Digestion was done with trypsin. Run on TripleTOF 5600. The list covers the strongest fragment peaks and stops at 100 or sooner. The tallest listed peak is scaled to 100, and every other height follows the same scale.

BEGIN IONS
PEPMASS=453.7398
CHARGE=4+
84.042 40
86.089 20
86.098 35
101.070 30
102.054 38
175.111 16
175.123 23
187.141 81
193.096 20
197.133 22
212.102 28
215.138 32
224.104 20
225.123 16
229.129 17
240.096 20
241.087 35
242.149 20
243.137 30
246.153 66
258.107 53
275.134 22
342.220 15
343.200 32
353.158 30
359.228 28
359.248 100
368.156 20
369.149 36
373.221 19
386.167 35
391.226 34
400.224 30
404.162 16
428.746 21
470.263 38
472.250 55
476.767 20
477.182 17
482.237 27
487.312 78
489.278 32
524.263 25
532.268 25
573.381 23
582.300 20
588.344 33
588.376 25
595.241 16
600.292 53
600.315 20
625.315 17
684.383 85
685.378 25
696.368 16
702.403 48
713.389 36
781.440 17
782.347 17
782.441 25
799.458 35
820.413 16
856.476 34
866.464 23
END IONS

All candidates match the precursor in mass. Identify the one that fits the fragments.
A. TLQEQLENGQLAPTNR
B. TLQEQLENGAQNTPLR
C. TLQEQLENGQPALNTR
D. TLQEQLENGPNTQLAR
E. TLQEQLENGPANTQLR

Answer: D
Matched b and y ion counts: 7 for A, 7 for B, 7 for C, 10 for D and 8 for E.

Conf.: 0.99
Fragment assignments: immonium L/I = 86.098, immonium Q = 101.070, immonium E = 102.054, a2 = 187.141, b2 = 215.138, y2-NH3 = 229.129, y2 = 246.153, y3-NH3 = 342.220, b3 = 343.200, int(QEQ-H2O) = 368.156, int(QEQ) = 386.167, y7-H2O++ = 391.226, y7++ = 400.224, y4-NH3 = 470.263, y5 = 588.344, b5 = 600.292, y6-H2O = 684.383, b6-NH3 = 696.368, y6 = 702.403, b6 = 713.389, y7-H2O = 781.440, y7 = 799.458, y8 = 856.476